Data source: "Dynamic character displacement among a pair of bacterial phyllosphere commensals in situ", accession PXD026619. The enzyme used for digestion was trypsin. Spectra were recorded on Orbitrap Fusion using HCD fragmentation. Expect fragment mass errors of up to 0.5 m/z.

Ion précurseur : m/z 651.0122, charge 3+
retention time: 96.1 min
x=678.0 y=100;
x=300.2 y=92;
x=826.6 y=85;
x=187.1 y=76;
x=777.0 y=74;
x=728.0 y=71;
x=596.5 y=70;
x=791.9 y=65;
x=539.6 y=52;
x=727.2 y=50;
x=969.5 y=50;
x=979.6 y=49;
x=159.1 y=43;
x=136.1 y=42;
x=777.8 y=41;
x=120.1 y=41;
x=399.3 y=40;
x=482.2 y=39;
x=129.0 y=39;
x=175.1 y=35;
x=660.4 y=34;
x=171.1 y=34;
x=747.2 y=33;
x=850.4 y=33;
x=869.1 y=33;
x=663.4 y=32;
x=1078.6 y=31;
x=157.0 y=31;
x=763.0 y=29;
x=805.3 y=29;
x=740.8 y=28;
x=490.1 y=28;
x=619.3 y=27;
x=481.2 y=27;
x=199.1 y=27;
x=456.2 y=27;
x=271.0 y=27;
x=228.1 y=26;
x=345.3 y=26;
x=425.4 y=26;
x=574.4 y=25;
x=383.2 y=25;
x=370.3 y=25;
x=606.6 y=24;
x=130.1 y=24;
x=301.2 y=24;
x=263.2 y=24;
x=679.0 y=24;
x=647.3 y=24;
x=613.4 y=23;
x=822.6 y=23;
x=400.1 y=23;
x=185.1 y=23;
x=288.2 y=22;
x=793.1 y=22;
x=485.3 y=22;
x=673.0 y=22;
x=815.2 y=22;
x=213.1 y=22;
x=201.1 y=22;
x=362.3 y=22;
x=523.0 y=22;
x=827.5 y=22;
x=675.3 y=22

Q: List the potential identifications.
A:
1) DAIVVVYLVEC(+57.02)AHHVAR (0.99)

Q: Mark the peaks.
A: 136.1 -> imm Y; 157.0 -> y1-H2O; 159.1 -> a2; 175.1 -> y1; 187.1 -> b2; 228.1 -> y2-H2O; 300.2 -> b3; 345.3 -> y3; 399.3 -> b4; 482.2 -> y4; 485.3 -> y12^3; 490.1 -> y8^2; 539.6 -> y9^2; 596.5 -> y10^2; 619.3 -> y5; 678.0 -> y11^2; 727.2 -> y12^2; 777.0 -> y13^2; 826.6 -> y14^2; 850.4 -> y7; 979.6 -> y8; 1078.6 -> y9

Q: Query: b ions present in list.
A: b2, b3 and b4.

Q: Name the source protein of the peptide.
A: UxaA family hydrolase (N4G62_07525, A0ABU5LQ83, Sphingomonas sanguinis), residues 24 to 40; the same sequence is also encoded elsewhere (other genes: 4).

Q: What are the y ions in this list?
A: y1, y3, y4, y5, y7, y8, y9, y10, y11, y12, y13 and y14.